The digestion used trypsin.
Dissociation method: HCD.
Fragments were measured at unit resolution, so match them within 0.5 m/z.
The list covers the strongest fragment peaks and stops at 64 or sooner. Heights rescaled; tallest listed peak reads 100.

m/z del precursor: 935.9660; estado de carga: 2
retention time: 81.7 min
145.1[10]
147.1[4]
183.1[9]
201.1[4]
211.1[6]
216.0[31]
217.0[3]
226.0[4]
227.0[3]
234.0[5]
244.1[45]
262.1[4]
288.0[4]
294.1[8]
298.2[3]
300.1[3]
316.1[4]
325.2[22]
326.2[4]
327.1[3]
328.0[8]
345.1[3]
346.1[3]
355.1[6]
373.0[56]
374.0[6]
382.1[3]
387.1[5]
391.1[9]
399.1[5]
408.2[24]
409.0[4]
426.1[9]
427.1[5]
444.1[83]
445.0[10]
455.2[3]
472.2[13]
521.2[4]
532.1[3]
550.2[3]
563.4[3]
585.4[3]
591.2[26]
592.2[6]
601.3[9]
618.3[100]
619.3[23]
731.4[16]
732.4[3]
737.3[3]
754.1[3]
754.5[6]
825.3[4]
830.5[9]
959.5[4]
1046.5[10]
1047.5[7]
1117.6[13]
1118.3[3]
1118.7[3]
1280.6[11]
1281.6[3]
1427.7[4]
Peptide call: [Carbamidomethyl]-DAEAFYASEVLPINFK
Match confidence: uncertain, 60%
Other possibilities: D[Carbamidomethyl]AEAFYASEVLPINFK [outside chance, 15%]
The doubt is over which residue is modified.
Observed mass: 1869.917 Da
Fragment matches for the first candidate: 618.3 is y5 | 444.1 is b4 | 373.0 is b3 | 244.1 is b2 | 216.0 is a2 | 591.2 is b5 | 408.2 is y3 | 619.3 is y5 M+1 | 731.4 is y6 | 1117.6 is y10 | 1280.6 is y11 | 445.0 is b4 M+1 | 145.1 is a1 | 1046.5 is y9 | 391.1 is y3-NH3 | 830.5 is y7 | 601.3 is y5-NH3 | 426.1 is b4-H2O | 294.1 is y2 | 1047.5 is y9 M+1 | 374.0 is b3 M+1 | 355.1 is b3-H2O | 592.2 is b5 M+1 | 409.0 is y3 M+1 | 226.0 is b2-H2O | 959.5 is y8 | 825.3 is b7 | 147.1 is y1 | 1427.7 is y12 | 521.2 is y4 | 1281.6 is y11 M+1 | 345.1 is a3 | 732.4 is y6 M+1